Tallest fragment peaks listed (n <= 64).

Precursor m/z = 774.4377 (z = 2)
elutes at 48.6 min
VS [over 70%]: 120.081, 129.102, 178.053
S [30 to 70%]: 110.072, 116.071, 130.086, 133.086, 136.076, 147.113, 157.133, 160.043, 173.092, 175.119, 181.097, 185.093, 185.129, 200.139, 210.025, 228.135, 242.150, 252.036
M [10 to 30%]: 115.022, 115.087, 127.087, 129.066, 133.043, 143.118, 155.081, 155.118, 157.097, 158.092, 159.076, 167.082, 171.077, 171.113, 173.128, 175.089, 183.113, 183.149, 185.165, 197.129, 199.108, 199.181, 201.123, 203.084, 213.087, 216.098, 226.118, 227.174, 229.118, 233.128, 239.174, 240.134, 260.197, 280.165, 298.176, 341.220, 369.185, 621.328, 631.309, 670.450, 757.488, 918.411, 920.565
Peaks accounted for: y(1)-H2O (129.102), imm. Y (136.076), b(2) (185.129), y(1) (147.113), a(2) (157.133), y(1)-NH3 (130.086), y(6) (670.450), y(7) (757.488), y(2) (260.197)
Putative peptide: LAVESQYSPSLLLK (0.90)
PTMs: none | Molecular formula: C71H118N16O22 | Theoretical neutral mass: 1546.8607 Da | Mass error: +0.1 ppm | Intensity explained: 21% | Bond coverage: 5 of 13 | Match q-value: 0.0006 | Order taken from the database: L1-A2, V3-Y7, P9-L12

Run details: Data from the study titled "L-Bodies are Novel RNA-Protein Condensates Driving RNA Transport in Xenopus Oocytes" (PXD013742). Sample species: Xenopus laevis. The sample: material: oocyte lysate, cross-linked, size-exclusion void-volume fractions; time: stage II oocyte. The peptides result from digestion with trypsin. Recorded on Q Exactive.